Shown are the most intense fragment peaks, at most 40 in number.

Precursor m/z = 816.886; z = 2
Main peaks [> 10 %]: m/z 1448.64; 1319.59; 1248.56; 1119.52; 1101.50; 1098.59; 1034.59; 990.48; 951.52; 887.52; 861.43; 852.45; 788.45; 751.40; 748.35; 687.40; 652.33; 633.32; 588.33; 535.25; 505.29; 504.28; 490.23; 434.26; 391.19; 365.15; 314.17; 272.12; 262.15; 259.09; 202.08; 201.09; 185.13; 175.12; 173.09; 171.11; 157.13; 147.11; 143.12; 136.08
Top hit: LAEAEEELDELESR, 99%
Modifications: none; Elemental formula: C67H109N17O30; Calculated monoisotopic mass: 1631.7526 Da; Cleavages seen: 12 of 13; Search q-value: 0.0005; Observed mass: 1631.757 Da; Order not shown by the fragments: L1-A2
Peak annotations: 157.13 [a2], 173.09 [int(AE-CO)], 175.12 [y1], 185.13 [b2], 201.09 [int(AE)], 259.09 [int(EE)], 262.15 [y2], 272.12 [int(AEA)], 314.17 [b3], 391.19 [y3], 504.28 [y4], 633.32 [y5], 748.35 [y6], 861.43 [y7], 990.48 [y8], 1101.50 [y9-H2O], 1119.52 [y9], 1248.56 [y10], 1319.59 [y11], 1448.64 [y12]

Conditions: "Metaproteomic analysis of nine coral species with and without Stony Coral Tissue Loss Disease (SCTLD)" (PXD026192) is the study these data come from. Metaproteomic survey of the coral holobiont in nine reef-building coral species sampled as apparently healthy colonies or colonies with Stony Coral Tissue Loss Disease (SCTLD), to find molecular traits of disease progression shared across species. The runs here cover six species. Recorded for this sample: organism: Meandrina meandrites; material: coral nubbin (tissue with skeleton). Protein cleavage by trypsin. The instrument was Orbitrap Fusion Lumos.